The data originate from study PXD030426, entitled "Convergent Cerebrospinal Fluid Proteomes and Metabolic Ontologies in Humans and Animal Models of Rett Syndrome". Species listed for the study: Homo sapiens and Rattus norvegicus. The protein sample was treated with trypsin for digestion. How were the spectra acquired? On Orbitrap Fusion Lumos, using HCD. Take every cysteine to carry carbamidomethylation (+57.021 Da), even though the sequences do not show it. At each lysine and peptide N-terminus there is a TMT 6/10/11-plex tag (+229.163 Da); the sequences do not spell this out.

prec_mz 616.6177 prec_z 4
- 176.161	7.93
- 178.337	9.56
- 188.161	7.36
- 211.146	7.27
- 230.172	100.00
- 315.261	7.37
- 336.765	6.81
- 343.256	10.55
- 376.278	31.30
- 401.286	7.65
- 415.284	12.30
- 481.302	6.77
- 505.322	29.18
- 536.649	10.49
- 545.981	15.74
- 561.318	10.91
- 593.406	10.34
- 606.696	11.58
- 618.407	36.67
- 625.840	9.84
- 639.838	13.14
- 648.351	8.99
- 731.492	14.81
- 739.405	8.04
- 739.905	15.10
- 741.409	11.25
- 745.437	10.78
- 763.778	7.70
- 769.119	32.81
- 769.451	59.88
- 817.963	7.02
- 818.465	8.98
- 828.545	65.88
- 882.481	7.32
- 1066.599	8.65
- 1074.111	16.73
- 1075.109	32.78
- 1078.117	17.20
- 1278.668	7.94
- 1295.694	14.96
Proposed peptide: LKECCEKPLLEK
Confidence in the match: 99%
Other contenders: none
Chemical formula: C98[13C]16H195N21[15N]4O29S2
Theoretical neutral mass: 2462.4412 Da
Precursor mass error: +0.2 ppm
Matched intensity: 53%
Backbone bonds with an ion: 9 of 11
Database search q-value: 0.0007
Source protein: Albumin (ALB, P02768)
Taxon: Homo sapiens
Measured neutral mass: 2462.442 Da
Stretches of unproven order: C4-E6
Annotation:
- 376.278: y1
- 505.322: y2
- 618.407: y3
- 731.492: y4
- 828.545: y5
- 593.406: y6²⁺
- 817.963: y9²⁺
- 882.481: y10²⁺
- 343.256: b1
- 415.284: b3²⁺
- 1278.668: b6
- 639.838: b6²⁺
- 818.465: b7²⁺
- 545.981: b7³⁺
- 315.261: a1
- 230.172: intact tag